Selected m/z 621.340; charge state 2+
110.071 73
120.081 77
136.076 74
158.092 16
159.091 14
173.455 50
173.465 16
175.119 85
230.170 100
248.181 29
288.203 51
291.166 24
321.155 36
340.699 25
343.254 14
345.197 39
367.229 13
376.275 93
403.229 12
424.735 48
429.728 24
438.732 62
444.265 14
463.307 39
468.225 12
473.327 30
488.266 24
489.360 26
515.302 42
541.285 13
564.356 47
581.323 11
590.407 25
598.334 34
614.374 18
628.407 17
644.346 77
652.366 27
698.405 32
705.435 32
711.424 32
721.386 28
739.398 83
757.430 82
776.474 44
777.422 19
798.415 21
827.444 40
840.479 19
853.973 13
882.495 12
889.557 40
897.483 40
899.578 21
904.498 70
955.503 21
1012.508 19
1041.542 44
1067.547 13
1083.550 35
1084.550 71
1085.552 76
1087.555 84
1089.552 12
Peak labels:
whole tag 230.170
y1 175.119
b5 757.430
F immonium 120.081
b4 644.346
Y immonium 136.076
b6 904.498
b3 515.302
y7 897.483
b1 345.197
y2-17 321.155
y4 598.334
y6 798.415
y1-17 158.092
b2 444.265
y3-17 468.225
Proposed sequence: [TMT6plex]-DVAELFYR
Conf.: 99%
Alternatives: n/a
Molecular formula: C55[13C]4H89N12[15N]O16 | Calculated monoisotopic mass: 1240.6655 Da | Backbone bonds with an ion: 7 of 7 | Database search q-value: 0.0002 | Protein: AP-4 complex subunit mu-1 (AP4M1, O00189) | Residues: 28-35 | Protein's organism: Homo sapiens | Order not fixed by the main ion series: none

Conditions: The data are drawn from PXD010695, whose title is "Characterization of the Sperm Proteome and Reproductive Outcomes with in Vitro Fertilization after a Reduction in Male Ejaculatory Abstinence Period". Organism of origin: Homo sapiens. The digestion used trypsin. Acquired on Orbitrap Fusion with HCD.